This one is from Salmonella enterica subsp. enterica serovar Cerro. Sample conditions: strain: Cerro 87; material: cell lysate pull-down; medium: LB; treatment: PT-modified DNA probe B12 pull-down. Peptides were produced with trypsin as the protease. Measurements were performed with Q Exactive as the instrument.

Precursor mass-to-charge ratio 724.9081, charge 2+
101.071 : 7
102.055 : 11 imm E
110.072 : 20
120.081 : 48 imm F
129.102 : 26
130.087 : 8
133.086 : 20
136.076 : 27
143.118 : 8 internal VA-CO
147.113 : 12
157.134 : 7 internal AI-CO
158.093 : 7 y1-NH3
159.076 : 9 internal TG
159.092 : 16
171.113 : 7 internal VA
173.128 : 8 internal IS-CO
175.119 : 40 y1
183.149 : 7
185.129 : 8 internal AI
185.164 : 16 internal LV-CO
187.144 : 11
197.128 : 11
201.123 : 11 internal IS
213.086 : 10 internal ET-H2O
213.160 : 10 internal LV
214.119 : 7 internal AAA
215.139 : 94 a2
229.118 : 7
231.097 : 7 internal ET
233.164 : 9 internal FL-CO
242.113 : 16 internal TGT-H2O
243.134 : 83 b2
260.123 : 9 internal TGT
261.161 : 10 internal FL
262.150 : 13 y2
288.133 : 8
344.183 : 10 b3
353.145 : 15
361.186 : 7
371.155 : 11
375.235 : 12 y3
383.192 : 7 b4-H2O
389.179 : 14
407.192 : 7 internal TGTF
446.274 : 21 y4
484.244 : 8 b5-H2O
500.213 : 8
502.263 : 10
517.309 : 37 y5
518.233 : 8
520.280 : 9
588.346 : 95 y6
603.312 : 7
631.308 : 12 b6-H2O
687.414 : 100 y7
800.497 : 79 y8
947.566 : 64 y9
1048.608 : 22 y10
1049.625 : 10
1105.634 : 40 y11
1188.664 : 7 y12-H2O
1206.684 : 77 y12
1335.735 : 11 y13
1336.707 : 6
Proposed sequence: IETGTFLVAAAISR
Conf.: 99%
Next best: none
Mods: none
Elemental formula: C65H109N17O20
Monoisotopic mass: 1447.8035 Da
Matched intensity: 79%
Cleavages seen: 13 of 13
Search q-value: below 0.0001
Observed mass: 1447.802 Da
Residues the ladder does not order: none